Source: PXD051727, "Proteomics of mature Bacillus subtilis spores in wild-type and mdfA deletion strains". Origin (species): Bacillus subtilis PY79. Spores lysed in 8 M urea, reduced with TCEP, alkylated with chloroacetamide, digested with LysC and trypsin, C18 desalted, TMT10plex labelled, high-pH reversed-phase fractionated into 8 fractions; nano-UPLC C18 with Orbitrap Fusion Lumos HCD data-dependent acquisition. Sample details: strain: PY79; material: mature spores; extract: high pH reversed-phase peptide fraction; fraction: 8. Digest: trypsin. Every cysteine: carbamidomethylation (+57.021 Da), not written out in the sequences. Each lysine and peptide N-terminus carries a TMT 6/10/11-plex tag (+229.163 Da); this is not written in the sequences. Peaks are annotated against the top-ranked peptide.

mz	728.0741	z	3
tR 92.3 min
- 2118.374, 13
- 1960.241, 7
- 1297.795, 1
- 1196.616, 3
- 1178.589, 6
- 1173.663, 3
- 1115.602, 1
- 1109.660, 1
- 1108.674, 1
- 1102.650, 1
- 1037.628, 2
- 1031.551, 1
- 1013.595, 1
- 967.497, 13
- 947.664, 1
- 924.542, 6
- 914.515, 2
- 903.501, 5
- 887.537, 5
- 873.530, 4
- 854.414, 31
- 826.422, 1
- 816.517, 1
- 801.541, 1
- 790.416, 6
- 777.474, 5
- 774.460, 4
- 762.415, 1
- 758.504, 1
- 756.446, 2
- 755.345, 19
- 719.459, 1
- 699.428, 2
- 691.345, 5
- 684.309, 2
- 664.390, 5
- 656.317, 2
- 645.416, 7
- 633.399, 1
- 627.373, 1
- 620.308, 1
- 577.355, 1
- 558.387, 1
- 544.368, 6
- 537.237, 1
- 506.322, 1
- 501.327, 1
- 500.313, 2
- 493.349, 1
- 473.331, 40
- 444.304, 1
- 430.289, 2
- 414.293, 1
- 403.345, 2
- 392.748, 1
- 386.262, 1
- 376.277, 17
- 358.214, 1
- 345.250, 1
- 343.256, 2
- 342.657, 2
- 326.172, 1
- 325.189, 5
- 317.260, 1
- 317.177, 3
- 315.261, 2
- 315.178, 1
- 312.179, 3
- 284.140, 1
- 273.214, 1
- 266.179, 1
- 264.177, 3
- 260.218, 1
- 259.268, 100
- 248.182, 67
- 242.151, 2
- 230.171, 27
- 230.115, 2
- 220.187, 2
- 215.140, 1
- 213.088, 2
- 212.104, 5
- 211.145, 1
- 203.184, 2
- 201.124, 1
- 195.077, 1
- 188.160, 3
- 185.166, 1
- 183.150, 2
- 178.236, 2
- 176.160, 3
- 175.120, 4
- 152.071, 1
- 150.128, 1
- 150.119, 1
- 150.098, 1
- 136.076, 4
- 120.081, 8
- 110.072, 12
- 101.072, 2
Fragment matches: y_2 473.33, b_5 854.41, intact tag 230.17, b_4 755.35, y_1 376.28, b_6 967.50, immonium F 120.08, y_4 645.42, b_5-CH4SO 790.42, y_3 544.37, b_8-H2O 1178.59, b_4-CH4SO 691.35, y_6 887.54, y_14^2 903.50, y_5 774.46, y_3-NH3^2 264.18, b_8 1196.62, b_3 684.31, y_5-H2O 756.45, a_3 656.32, immonium Q 101.07, b_3-CH4SO 620.31, a_5 826.42, b_2 537.24
Peptide: M(ox)CFAVLQTVIETAPK (99%)
Modified residues: oxidation on M1 | Chemical formula: C92[13C]8H166N20[15N]2O27S2 | Calculated monoisotopic mass: 2181.1943 Da | Error: +2.8 ppm | Share of listed intensity explained: 40% | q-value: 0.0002 | From protein: Probable NADH-dependent butanol dehydrogenase 2 (yugK, O05240) | Position in protein: 216-230 | Precursor neutral mass: 2181.200 Da | Stretches of unproven order: Q7-T8
Likely also present: GLTYLFIAHDLSM(ox)VK, 3+, precursor 728.08. Ions: b_3 501.33, b_4 664.39, b_5 777.47, b_6 924.54, b_7 1037.63